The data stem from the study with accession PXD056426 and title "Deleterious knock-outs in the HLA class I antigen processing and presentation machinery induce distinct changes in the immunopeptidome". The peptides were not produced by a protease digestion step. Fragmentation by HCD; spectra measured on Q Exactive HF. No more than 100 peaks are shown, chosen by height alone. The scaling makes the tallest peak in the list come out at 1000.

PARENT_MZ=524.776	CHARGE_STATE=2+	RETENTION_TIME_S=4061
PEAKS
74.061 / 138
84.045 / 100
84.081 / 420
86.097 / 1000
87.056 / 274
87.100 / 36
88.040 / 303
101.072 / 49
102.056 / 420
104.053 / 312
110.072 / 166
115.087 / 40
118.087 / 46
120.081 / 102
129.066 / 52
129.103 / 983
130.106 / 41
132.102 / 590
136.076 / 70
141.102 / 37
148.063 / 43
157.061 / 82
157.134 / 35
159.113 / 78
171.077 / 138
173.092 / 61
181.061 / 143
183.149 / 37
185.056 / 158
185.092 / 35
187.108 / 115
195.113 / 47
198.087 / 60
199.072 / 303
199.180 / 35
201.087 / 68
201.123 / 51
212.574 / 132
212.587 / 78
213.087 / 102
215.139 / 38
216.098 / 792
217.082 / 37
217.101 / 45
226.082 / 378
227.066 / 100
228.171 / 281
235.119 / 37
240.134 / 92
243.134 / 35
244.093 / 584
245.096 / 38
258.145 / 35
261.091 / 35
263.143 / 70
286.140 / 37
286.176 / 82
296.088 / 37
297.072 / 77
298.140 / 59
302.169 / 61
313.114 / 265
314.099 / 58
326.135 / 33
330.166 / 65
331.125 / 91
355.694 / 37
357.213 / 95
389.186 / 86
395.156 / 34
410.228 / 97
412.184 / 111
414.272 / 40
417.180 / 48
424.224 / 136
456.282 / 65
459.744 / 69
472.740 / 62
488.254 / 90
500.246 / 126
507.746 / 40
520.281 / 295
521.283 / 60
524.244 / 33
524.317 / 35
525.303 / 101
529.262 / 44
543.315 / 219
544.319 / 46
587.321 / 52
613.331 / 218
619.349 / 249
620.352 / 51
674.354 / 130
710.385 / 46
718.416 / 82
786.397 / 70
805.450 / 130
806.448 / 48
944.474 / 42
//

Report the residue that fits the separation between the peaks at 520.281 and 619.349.
Gap 99.068: valine (V), residue mass 99.068.

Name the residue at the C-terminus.
That is leucine or isoleucine (L/I).

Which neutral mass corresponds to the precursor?
1047.537 Da, calculated as (m/z − 1.00728) × 2.

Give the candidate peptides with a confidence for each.
NESVVKEML, 99%

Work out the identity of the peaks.
y1+ at 132.102, y2+ at 263.143, y4+ at 520.281, y5+ at 619.349, y6+ at 718.416, y7+ at 805.450, b2+ at 244.093, b3+ at 331.125, b5+ at 529.262, b7+ at 786.397, b2-H2O+ at 226.082, b2-NH3+ at 227.066, b3-H2O+ at 313.114, b3-NH3+ at 314.099, b4-H2O+ at 412.184, a1+ at 87.056, a2+ at 216.098, SV-CO internal at 159.113, SV internal at 187.108, ES-H2O internal at 199.072, ES internal at 217.082, VK internal at 228.171, KE-H2O internal at 240.134, KE internal at 258.145, EM internal at 261.091, SVV internal at 286.176, VKE internal at 357.213, KEM internal at 389.186, SVVK internal at 414.272, VVKE internal at 456.282, VKEM internal at 488.254, imm(E-H2O) at 84.045, imm(K-NH3) at 84.081, imm(L/I) at 86.097, imm(E) at 102.056, imm(M) at 104.053, imm(L/I) isotope at 87.100, a2+ isotope at 217.101, b2+ isotope at 245.096, y4+ isotope at 521.283, y5+ isotope at 620.352, y7+ isotope at 806.448

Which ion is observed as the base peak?
Identity of m/z 86.097: imm(L/I) - the immonium ion of leucine or isoleucine.

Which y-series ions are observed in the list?
y1, y2, y4, y5, y6 and y7.